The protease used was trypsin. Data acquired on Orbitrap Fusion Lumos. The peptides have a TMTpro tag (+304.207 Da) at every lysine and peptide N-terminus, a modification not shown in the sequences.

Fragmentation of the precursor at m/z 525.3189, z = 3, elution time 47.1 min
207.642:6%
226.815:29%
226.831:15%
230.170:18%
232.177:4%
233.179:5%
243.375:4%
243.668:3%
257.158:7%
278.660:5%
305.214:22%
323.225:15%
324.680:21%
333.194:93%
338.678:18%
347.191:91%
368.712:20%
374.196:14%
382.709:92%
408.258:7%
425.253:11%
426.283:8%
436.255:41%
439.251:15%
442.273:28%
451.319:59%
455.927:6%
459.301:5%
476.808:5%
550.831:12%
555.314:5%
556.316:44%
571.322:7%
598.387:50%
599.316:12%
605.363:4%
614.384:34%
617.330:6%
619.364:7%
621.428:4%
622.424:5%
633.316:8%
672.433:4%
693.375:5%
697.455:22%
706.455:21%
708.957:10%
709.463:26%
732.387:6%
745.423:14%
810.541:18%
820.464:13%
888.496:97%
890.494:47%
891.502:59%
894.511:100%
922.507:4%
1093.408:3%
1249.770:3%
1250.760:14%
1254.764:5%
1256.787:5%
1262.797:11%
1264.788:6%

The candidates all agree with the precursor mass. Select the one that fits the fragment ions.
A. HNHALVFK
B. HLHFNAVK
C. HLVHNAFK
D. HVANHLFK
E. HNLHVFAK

Final answer: A, HNHALVFK. Series b and y, matched ions: 11 for A, 3 for B, 3 for C, 3 for D and 4 for E.

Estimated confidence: confident
Annotation: b2 2+ 278.660; tag ion 305.214; b3-NH3 2+ 338.678; b3 2+ 347.191; b4-NH3 2+ 374.196; b4 2+ 382.709; b5 2+ 439.251; b1 442.273; y1 451.319; b2 556.316; y2 598.387; b3 693.375; y3 697.455; y4 810.541